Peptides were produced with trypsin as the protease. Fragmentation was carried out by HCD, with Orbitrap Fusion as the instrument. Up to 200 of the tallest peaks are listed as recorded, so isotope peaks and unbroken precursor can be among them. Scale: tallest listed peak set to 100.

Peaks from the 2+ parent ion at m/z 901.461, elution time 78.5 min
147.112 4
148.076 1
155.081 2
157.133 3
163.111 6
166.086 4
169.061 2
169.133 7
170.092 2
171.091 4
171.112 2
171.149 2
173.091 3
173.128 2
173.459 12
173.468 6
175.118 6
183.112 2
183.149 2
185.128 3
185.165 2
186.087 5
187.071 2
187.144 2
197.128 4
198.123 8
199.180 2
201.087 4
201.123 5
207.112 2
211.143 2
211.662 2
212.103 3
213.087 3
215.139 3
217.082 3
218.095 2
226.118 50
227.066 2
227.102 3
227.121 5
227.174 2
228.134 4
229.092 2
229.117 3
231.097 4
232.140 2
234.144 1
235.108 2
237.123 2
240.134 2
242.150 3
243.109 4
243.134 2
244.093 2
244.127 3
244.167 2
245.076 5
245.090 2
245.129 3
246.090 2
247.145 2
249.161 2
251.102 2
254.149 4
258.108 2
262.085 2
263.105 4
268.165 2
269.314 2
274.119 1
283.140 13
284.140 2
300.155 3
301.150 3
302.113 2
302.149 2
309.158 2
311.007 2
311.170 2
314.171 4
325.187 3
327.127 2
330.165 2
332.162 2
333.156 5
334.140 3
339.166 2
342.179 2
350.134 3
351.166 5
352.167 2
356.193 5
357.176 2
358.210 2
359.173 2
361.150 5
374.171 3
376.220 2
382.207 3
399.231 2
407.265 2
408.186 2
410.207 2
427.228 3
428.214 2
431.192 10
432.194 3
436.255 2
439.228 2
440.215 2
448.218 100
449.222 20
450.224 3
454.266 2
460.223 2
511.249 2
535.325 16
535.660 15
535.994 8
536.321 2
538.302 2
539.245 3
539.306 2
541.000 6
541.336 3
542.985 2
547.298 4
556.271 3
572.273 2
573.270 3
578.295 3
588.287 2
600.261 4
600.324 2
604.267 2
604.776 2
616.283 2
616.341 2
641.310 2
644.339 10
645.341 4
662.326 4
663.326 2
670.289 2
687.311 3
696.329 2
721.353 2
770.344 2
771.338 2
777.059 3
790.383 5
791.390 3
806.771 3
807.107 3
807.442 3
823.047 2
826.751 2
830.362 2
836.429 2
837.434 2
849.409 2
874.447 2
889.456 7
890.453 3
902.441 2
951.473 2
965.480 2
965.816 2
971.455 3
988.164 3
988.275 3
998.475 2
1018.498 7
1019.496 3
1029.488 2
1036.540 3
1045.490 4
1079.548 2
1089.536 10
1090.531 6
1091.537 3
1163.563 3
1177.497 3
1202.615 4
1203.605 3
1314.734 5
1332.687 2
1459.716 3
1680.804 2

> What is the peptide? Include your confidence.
{"GANLAEMTSLGLPVPQGF": "99%"}

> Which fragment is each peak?
148.076 y_1-H2O+
166.086 y_1+
243.109 b_3+
268.165 internal GLP
283.140 internal PQG
284.140 internal PQG isotope
314.171 internal LAE
325.187 internal VPQ
333.156 y_3-H2O+
334.140 y_3-NH3+
339.166 b_4-NH3+
351.166 y_3+
352.167 y_3+ isotope
356.193 b_4+
382.207 internal VPQG
399.231 a_5+
407.265 internal LPVP
410.207 b_5-NH3+
427.228 b_5+
428.214 internal NLAE
431.192 y_4-NH3+
432.194 y_4-NH3+ isotope
448.218 y_4+
449.222 y_4+ isotope
450.224 y_4+ 2nd isotope
539.245 b_6-NH3+
556.271 b_6+
644.339 y_6+
645.341 y_6+ isotope
670.289 b_7-NH3+
687.311 b_7+
770.344 b_8-H2O+
771.338 b_8-NH3+
971.455 b_10-NH3+
1045.490 b_11+

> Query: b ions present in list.
b3, b4, b5, b6, b7 and b11.

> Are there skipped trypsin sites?
None were missed.